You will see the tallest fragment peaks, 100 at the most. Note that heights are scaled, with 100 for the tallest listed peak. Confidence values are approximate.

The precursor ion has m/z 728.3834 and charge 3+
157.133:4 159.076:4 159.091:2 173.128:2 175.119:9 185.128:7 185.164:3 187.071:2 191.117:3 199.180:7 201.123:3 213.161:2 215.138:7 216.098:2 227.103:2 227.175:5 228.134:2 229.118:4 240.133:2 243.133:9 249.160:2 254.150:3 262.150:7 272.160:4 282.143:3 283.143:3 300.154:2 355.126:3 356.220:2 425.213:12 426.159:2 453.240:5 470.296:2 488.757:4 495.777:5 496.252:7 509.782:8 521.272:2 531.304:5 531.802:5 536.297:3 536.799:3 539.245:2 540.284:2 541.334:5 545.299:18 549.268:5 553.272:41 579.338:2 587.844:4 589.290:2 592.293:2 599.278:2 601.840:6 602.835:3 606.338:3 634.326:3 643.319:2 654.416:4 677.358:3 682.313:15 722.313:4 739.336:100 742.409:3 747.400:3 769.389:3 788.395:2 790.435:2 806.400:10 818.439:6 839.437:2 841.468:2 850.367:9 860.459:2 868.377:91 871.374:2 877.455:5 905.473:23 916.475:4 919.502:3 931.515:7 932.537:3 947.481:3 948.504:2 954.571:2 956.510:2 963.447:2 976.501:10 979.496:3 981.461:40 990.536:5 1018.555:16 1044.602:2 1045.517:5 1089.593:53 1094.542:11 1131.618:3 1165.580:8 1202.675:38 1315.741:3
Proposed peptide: TGLGGYKEVIALIEGEGAYSR
Reliability: 99%
Modifications: none
Molecular formula: C97H155N25O32
Calculated mass: 2182.1270 Da
Error: +0.6 ppm
Bonds covered: 17 of 20
Taxon: Aquifex aeolicus
Precursor neutral mass: 2182.128 Da
Order not fixed by the main ion series: T1-G2, G4-Y6
Assignments: {"175.119": "y1", "262.150": "y2", "425.213": "y3", "496.252": "y4", "553.272": "y5", "682.313": "y6", "739.336": "y7", "868.377": "y8", "981.461": "y9", "1094.542": "y10", "1165.580": "y11", "159.076": "b2", "272.160": "b3", "549.268": "b6", "677.358": "b7", "806.400": "b8", "905.473": "b9", "453.240": "b9(2+)", "1018.555": "b10", "509.782": "b10(2+)", "1089.593": "b11", "545.299": "b11(2+)", "1202.675": "b12", "601.840": "b12(2+)", "722.313": "y7-17", "850.367": "y8-18", "963.447": "y9-18", "947.481": "y18-18(2+)", "254.150": "b3-18", "788.395": "b8-18", "536.297": "b11-18(2+)", "742.409": "b15-18(2+)", "521.272": "a6", "157.133": "int IA-28", "185.128": "int IA", "185.164": "int VI-28", "187.071": "int EG", "199.180": "int LI-28", "201.123": "int EV-28", "213.161": "int VI", "215.138": "int IE-28", "227.175": "int LI", "228.134": "int GLG", "229.118": "int EV", "243.133": "int IE", "282.143": "int IEG-18", "300.154": "int IEG", "356.220": "int LIE", "470.296": "int KEVI", "536.799": "b11-18(2+) isotope"}

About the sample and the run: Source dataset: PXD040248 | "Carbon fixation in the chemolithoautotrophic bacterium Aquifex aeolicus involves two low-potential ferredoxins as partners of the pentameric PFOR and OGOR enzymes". Source species: Aquifex aeolicus. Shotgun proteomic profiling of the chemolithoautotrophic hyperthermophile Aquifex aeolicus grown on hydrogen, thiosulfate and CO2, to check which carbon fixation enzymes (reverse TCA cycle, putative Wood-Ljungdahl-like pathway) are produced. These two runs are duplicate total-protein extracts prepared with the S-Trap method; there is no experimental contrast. The sample: strain: VF5; material: cells; medium: SME mineral medium with H2/CO2 and thiosulfate; time: late exponential phase; extract: soluble fraction. The proteins underwent trypsin digestion. Instrument: Q Exactive, HCD.